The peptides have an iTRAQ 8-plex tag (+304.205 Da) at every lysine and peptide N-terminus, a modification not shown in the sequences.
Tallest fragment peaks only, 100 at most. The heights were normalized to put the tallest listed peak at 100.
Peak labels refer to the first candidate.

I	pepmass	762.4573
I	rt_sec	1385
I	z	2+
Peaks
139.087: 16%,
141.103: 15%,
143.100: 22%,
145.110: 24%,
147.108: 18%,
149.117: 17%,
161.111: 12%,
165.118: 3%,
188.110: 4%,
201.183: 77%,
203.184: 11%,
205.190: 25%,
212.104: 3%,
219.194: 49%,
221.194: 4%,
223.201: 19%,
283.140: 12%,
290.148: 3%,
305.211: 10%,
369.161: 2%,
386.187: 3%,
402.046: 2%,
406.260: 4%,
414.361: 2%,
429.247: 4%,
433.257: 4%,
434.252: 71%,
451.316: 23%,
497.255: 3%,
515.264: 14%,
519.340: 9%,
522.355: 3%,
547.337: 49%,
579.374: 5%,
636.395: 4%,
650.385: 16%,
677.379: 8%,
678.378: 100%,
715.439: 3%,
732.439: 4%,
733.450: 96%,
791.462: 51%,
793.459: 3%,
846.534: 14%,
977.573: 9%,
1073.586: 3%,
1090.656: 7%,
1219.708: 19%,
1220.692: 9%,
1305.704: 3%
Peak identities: y_1 +K 451.316, y_2 +A 522.355, y_3 +G 579.374, y_4 +G 636.395, y_5 +P 733.450, y_6 +I 846.534, y_7 +M 977.573, y_8 +L 1090.656, b_1 +E 434.252, b_2 +L 547.337, b_3 +M 678.378, b_4 +I 791.462, b_8 1073.586, a_1 406.260, a_2 519.340, a_3 650.385, int. PGG 212.104, int. PGGA 283.140, intact tag 305.211
First choice: ELMIPGGAK - 99%
Precursor mass error: -0.1 ppm | Explained intensity: 55% | Bond coverage: 8 of 8 | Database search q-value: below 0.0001 | Neutral mass: 1522.900 Da

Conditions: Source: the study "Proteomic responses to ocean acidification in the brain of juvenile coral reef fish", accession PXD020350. Species sampled: Acanthochromis polyacanthus. Sample conditions: material: whole brain; time: juvenile, 5 weeks old; extract: protein, tryptic peptides, SCX fractionated; mixed channels: control and elevated CO2 (short-term, long-term, inter-generational) for sensitive and tolerant parental phenotypes. Digestion was done with trypsin. The data come from Q Exactive HF.